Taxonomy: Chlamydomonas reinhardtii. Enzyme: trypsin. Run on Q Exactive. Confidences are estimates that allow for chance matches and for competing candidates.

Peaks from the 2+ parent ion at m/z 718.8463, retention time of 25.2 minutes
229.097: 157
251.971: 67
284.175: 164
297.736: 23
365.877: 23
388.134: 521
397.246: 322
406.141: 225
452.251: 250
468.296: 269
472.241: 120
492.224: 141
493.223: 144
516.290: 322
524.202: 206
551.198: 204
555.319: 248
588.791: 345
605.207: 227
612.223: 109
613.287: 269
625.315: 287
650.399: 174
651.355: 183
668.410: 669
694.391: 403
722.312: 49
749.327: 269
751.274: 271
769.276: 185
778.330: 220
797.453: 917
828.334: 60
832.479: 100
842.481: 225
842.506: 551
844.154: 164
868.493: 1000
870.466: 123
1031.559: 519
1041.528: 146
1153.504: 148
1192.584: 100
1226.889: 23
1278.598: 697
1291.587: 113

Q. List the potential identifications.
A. SASC[Carbamidomethyl]YAELSAIHK, 0.99

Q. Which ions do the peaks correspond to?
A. 284.175 is y2 | 388.134 is b4-H2O | 406.141 is b4 | 468.296 is y4 | 551.198 is b5-H2O | 555.319 is y5 | 650.399 is y6-H2O | 668.410 is y6 | 751.274 is b7-H2O | 769.276 is b7 | 797.453 is y7 | 868.493 is y8 | 1031.559 is y9 | 1153.504 is b11 | 1278.598 is y11

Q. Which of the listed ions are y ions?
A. y2, y4, y5, y6, y7, y8, y9 and y11.